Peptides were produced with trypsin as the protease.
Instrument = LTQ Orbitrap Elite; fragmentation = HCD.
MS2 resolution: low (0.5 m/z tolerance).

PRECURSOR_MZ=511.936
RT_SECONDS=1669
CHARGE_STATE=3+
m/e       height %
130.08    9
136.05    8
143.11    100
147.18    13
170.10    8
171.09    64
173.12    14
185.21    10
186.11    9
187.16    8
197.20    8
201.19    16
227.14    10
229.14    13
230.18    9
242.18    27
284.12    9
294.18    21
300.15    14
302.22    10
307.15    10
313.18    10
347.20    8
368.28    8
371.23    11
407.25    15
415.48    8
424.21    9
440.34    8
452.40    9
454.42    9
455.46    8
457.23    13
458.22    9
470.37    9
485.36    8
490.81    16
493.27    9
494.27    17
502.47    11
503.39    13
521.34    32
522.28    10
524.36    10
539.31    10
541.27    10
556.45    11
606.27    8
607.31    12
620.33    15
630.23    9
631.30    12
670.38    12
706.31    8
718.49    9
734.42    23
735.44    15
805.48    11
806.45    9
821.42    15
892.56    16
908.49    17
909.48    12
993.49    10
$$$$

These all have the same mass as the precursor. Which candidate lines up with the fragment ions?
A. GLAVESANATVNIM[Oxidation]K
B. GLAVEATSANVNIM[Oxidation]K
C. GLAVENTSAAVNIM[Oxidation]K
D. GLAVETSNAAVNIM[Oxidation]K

B, i.e. GLAVEATSANVNIM[Oxidation]K.

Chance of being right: 99%
Labelled peaks: 130.08 = y1-NH3, 143.11 = a2, 147.18 = y1, 171.09 = b2, 242.18 = b3, 294.18 = y2, 407.25 = y3, 470.37 = b5, 521.34 = y4, 522.28 = y4 iso1, 541.27 = b6, 620.33 = y5, 734.42 = y6, 805.48 = y7, 892.56 = y8, 993.49 = y9